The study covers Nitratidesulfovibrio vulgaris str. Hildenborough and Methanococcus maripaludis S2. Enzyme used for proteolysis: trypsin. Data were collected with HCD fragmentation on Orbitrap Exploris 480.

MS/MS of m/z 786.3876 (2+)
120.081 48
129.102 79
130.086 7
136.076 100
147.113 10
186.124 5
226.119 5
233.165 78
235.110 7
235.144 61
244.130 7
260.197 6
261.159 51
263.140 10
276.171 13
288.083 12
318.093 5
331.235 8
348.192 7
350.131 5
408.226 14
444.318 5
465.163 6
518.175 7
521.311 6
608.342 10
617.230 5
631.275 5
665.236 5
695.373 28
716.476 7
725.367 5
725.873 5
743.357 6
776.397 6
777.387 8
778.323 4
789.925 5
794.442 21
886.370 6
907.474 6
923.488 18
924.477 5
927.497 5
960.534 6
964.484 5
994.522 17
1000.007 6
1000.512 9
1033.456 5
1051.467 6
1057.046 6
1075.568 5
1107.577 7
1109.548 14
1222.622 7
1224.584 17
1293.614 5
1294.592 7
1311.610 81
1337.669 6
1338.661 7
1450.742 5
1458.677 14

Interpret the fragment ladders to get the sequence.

Charge 2+ and m/z 786.3876 put the neutral mass of the precursor at 1570.761 Da.

y ladder as read from the C-terminus, with water plus a proton (19.018) as the base:
y? 408.226: +389.208 = a gap, not read here
y? 521.311: +113.085 = L/I
y? 608.342: +87.031 = S
y? 695.373: +87.031 = S
y? 794.442: +99.069 = V
y? 923.488: +129.046 = E
y? 994.522: +71.034 = A
y? 1109.548: +115.026 = D
y? 1224.584: +115.036 = D
y? 1458.677: +234.093 = a mass that would fit A + Y, or F + S, or H + P
The last y ion falls 113.09 short of MH+, which corresponds to L/I

b series, N-terminal end first, starting from the mass of a proton (1.007):
b2 261.159: +260.152 = a mass that would fit F + L/I
b3 348.192: +87.033 = S
b? 778.323: +430.131 = a gap, not read here
b? 1051.467: +273.144 = a gap, not read here
b? 1311.610: +260.143 = a mass that would fit F + L/I
From the final b ion to the full peptide (MH+, water subtracted): 242.15 = a mass that would fit K + N

Joining the ladders at b 261.159 and y 1458.677: 147.06 = F
Joining the ladders at b 1311.610 and y 408.226: 147.06 = F

What the steps support is LFSDDAEVSSLF(242.15 Da); they leave the rest open. Leu and Ile weigh the same, so both are written L.

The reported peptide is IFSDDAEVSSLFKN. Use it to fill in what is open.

The gap of 242.15 is KN, calculated 242.138.
Its calculated mass is 1570.752 Da, and the precursor gives 1570.761.

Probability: 0.99
Fragment annotation:
m/z 120.08: F immonium
m/z 233.17: a2
m/z 235.11: FS internal
m/z 244.13: y2-17
m/z 261.16: b2
m/z 276.17: FK internal
m/z 318.09: SDD internal
m/z 348.19: b3
m/z 408.23: y3
m/z 465.16: FSDD internal
m/z 521.31: y4
m/z 608.34: y5
m/z 631.28: b6-18
m/z 695.37: y6
m/z 777.39: parent-18^2
m/z 778.32: b7
m/z 794.44: y7
m/z 923.49: y8
m/z 994.52: y9
m/z 1033.46: b10-18
m/z 1051.47: b10
m/z 1109.55: y10
m/z 1224.58: y11
m/z 1293.61: b12-18
m/z 1294.59: y12-17
m/z 1311.61: b12
m/z 1458.68: y13